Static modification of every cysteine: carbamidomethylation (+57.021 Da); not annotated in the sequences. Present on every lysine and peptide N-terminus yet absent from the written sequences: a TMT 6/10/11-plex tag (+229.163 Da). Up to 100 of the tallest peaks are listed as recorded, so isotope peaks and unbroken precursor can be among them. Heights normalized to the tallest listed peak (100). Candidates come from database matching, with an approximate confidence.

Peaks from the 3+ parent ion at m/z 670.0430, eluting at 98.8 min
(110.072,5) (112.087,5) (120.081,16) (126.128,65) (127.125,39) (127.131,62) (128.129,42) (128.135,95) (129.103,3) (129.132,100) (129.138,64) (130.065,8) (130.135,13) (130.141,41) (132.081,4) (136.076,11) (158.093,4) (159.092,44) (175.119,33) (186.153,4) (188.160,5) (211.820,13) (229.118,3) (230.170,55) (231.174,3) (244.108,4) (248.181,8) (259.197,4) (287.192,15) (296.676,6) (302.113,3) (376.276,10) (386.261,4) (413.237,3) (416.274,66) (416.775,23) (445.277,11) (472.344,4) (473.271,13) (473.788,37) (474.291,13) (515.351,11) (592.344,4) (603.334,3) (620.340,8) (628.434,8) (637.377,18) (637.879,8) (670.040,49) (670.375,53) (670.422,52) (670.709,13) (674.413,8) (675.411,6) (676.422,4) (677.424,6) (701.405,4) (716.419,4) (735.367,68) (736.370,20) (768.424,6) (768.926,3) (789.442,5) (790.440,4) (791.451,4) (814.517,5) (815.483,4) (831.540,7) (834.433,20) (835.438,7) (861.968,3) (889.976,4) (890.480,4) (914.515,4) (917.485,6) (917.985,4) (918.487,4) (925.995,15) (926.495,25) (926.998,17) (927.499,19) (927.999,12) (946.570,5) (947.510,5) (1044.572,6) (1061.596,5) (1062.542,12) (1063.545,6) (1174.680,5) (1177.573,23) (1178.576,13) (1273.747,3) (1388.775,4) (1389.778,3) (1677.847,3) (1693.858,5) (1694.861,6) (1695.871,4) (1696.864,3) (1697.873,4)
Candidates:
- GWFDVLDDWLKR (prob. 0.99)
Mods: only the fixed ones; Elemental formula: C90[13C]8H144N20[15N]2O23; Theoretical neutral mass: 2007.0984 Da; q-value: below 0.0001; Precursor neutral mass: 2007.107 Da
Fragment matches:
- 175.119: y1
- 831.540: y4
- 416.274: y4++
- 946.570: y5
- 473.788: y5++
- 1061.596: y6
- 1174.680: y7
- 1273.747: y8
- 637.377: y8++
- 1388.775: y9
- 768.424: y10++
- 287.192: b1
- 473.271: b2
- 620.340: b3
- 735.367: b4
- 834.433: b5
- 947.510: b6
- 1062.542: b7
- 1177.573: b8
- 158.093: y1-NH3
- 515.351: y2-NH3
- 628.434: y3-NH3
- 814.517: y4-NH3
- 1044.572: y6-NH3
- 259.197: a1
- 445.277: a2
- 592.344: a3
- 670.040: parent+++
- 229.118: int LD
- 302.113: int DW
- 112.087: imm R-NH3
- 120.081: imm F
- 159.092: imm W
- 230.170: cleaved tag
- 126.128: reporter ion
- 127.125: reporter ion
- 127.131: reporter ion
- 128.129: reporter ion
- 128.135: reporter ion
- 129.132: reporter ion
- 129.138: reporter ion
- 130.135: reporter ion
- 130.141: reporter ion
- 231.174: cleaved tag isotope
- 416.775: y4++ isotope
- 474.291: y5++ isotope
- 637.879: y8++ isotope
- 670.375: parent+++ isotope
- 670.709: parent+++ 2nd isotope
- 736.370: b4 isotope
- 768.926: y10++ isotope
- 835.438: b5 isotope
- 1063.545: b7 isotope
- 1178.576: b8 isotope
- 1389.778: y9 isotope

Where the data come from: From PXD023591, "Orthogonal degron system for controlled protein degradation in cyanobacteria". The sample was prepared from Synechococcus elongatus PCC 7942 = FACHB-805. The proteins had been digested by trypsin.